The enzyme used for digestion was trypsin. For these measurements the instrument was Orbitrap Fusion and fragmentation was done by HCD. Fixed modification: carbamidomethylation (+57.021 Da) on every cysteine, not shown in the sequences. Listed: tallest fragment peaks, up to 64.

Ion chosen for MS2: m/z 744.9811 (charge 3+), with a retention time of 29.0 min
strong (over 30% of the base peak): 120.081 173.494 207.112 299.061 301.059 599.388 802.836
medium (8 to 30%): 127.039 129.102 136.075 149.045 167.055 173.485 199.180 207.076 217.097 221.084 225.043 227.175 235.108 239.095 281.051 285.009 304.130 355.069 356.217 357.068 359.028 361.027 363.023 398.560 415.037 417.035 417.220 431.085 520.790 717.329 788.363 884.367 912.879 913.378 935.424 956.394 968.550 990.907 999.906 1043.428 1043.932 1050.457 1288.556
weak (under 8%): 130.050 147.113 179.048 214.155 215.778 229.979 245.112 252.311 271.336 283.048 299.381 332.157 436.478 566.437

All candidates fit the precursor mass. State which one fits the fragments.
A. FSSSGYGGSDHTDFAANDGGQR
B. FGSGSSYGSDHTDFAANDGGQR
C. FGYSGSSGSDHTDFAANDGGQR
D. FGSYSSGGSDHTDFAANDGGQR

Option A, FSSSGYGGSDHTDFAANDGGQR. Per candidate, the matched b and y ions number 13 for A, 7 for B, 7 for C and 8 for D.

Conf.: 0.99
Fragment assignments:
ion	m/z
imm(F)	120.081
y16++	802.836
a2+	207.112
y18++ isotope	913.378
y20++	999.906
y19++	956.394
y8+	788.363
y7+	717.329
b2+	235.108
y4+	417.220
y21++ isotope	1043.932
y9+	935.424
y18++	912.879
imm(Y)	136.075
y10+	1050.457
y17++	884.367
y21++	1043.428
y20-H2O++	990.907
b2-H2O+	217.097
y12+	1288.556
b3-H2O+	304.130